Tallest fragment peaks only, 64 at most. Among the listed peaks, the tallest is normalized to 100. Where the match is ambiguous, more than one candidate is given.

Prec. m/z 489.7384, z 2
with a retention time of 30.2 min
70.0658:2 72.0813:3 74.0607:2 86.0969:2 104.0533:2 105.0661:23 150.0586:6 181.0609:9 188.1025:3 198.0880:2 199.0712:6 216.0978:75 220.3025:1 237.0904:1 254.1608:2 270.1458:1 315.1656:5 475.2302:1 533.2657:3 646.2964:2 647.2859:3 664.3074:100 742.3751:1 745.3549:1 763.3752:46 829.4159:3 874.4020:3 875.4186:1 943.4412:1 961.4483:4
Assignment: SQVPRSSSM 0.99
Mods: none; Molecular formula: C38H67N13O15S; Mass error: +2.3 ppm; Explained intensity: 84%; Bonds covered: 4 of 8; Organism: Homo sapiens; Measured neutral mass: 977.462 Da; Order taken from the database: S1-Q2, P4-S7
Annotation:
664.3074 → y6
216.0978 → b2
763.3752 → y7
199.0712 → b2-NH3
150.0586 → y1
315.1656 → b3
72.0813 → Imm-V
188.1025 → a2
829.4159 → b8
874.4020 → y8-NH3
647.2859 → y6-NH3
104.0533 → Imm-M
646.2964 → y6-H2O
198.0880 → b2-H2O
254.1608 → PR internal
70.0658 → Imm-P
237.0904 → y2

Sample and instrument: Source species: Homo sapiens. Digestion enzyme: none used. Analysis was carried out on orbitrap.